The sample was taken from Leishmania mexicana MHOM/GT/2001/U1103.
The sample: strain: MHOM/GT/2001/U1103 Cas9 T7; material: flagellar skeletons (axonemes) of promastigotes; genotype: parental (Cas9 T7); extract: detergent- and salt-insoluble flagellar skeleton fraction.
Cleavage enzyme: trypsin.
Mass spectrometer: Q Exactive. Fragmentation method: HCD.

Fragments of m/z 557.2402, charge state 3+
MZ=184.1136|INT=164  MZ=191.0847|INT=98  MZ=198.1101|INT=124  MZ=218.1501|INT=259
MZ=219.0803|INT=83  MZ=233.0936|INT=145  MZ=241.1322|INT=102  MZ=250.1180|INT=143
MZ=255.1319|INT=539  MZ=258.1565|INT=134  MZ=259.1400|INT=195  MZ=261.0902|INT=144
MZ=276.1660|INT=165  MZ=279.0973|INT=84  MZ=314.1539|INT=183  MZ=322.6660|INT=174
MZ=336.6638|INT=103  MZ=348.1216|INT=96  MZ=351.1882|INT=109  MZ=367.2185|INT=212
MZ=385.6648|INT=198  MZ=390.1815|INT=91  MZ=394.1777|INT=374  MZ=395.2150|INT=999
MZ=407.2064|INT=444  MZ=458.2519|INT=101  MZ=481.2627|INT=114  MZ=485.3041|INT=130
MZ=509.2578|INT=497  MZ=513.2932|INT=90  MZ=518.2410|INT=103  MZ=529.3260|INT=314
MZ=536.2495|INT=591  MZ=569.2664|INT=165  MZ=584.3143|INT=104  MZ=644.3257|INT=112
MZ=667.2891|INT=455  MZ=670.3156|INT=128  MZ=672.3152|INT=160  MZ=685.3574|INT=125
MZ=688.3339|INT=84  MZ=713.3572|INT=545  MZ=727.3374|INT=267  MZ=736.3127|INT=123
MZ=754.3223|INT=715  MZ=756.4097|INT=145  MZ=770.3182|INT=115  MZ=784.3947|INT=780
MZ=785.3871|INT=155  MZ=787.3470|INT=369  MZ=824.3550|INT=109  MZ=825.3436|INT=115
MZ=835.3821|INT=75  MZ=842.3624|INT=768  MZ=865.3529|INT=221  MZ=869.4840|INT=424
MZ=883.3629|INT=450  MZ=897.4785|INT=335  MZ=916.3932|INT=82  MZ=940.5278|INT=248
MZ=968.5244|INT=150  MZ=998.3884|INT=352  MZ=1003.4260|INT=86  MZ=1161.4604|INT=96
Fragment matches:
- y(2), 276.1660
- y(3), 407.2064
- y(4), 536.2495
- y(5), 667.2891
- y(6), 754.3223
- y(7), 883.3629
- y(8), 998.3884
- y(9), 1161.4604
- b(2), 258.1565
- b(3), 395.2150
- b(3)++, 198.1101
- b(4), 509.2578
- b(4)++, 255.1319
- b(5), 672.3152
- b(5)++, 336.6638
- b(6), 787.3470
- b(6)++, 394.1777
- b(7), 916.3932
- b(8), 1003.4260
- y(2)-NH3, 259.1400
- y(3)-NH3, 390.1815
- y(4)-H2O, 518.2410
- y(6)-H2O, 736.3127
- y(7)-H2O, 865.3529
- b(2)-NH3, 241.1322
- b(6)-NH3, 770.3182
- b(6)-NH3++, 385.6648
- a(3), 367.2185
- a(4), 481.2627
- a(5), 644.3257
- int. SM-CO, 191.0847
- int. SM, 219.0803
- int. MT, 233.0936
- int. ME, 261.0902
- int. YD, 279.0973
- int. ESM, 348.1216
Best candidate: RTHNYDESMEMTR
Conf.: near certain, 99%
Molecular formula: C66H104N22O25S2 | Precursor error: +0.2 ppm | Explained intensity: 58% | Bonds covered: 10 of 12 | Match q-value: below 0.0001 | From protein: Trichohyalin-plectin-homology domain-containing protein (LMXM_36_4910, E9ATS5) | Location: 296-308 | Protein's organism: Leishmania mexicana | Residues the ladder does not order: R1-T2, T12-R13
Apparently also in the isolation window: LRDAGAEALAK (2+), giving y(2) 218.1501, b(6) 584.3143, b(7) 713.3572, b(8) 784.3947, b(9) 897.4785